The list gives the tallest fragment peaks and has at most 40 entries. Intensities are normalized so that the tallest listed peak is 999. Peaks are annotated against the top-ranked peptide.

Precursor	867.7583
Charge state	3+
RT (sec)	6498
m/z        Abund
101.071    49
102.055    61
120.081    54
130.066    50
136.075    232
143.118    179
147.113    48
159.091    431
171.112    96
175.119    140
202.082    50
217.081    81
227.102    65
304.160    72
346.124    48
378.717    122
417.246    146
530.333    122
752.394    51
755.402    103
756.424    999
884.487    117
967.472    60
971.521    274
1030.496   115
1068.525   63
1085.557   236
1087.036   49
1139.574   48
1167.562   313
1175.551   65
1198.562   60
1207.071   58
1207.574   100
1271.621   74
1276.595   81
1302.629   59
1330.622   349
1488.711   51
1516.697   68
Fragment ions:
immonium Q: 101.071
immonium E: 102.055
immonium Y: 136.075
a2: 143.118
immonium W: 159.091
b2: 171.112
y1: 175.119
int. NS: 202.082
int. PE: 227.102
y2: 304.160
y6++: 378.717
y3: 417.246
y4: 530.333
b7: 755.402
y6: 756.424
y7: 884.487
b9: 967.472
y8: 971.521
y17++: 1030.496
y9-NH3: 1068.525
y9: 1085.557
y18++: 1087.036
a11: 1139.574
b11: 1167.562
y20-H2O++: 1207.071
y20-NH3++: 1207.574
y10: 1271.621
a12: 1302.629
b12: 1330.622
a13: 1488.711
b13: 1516.697
Likeliest peptide: AVT(+27.99)ELGRPDAEYWNSQPEILER, probability 65%; else (+27.99)-AVTELGRPDAEYWNSQPEILER, probability 20%
Same sequence; the site is what is uncertain.
Precursor neutral mass: 2600.253 Da

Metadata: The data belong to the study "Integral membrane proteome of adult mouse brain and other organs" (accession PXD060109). The origin of the sample is Mus musculus. Protein cleavage by trypsin.